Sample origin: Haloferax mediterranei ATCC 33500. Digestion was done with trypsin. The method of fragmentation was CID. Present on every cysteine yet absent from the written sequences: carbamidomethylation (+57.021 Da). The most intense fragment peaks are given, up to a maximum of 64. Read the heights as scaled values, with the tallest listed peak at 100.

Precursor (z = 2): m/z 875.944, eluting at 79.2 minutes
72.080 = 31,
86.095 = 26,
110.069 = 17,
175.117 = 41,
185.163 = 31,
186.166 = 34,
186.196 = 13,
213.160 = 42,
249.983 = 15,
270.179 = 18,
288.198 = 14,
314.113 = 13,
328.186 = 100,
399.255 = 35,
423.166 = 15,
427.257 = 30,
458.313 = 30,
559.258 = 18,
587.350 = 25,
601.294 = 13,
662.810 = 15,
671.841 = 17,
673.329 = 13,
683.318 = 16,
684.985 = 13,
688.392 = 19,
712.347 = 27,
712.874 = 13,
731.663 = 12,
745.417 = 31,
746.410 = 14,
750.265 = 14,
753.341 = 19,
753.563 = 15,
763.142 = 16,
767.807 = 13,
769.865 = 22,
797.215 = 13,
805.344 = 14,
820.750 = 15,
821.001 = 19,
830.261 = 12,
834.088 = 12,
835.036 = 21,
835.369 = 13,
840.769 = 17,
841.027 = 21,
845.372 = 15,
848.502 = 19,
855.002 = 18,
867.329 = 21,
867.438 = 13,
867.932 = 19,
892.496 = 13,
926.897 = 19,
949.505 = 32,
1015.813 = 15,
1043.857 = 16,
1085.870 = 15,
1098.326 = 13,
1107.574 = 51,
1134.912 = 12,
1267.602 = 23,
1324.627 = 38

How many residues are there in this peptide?
Residue count: 17.

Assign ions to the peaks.
175.117: y1 | 288.198: y2 | 458.313: y4 | 587.350: y5 | 688.392: y6 | 745.417: y7 | 892.496: y8 | 949.505: y9 | 1107.574: y11 | 1267.602: y12 | 1324.627: y13 | 662.810: y13^2 | 712.347: y14^2 | 769.865: y15^2 | 213.160: b2 | 328.186: b3 | 427.257: b4 | 683.318: b7-H2O | 185.163: a2 | 399.255: a4 | 867.438: p-NH3^2 | 72.080: immonium V | 86.095: immonium L/I

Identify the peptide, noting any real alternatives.
  VLDVGCGTGFGTEGLLR - 0.99

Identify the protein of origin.
Methyltransferase domain-containing protein (menG, I3R1C4), residues 49 to 65.

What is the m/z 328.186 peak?
For m/z 328.186, the assignment is b3: the first 3 residues (VLD), charge 1+.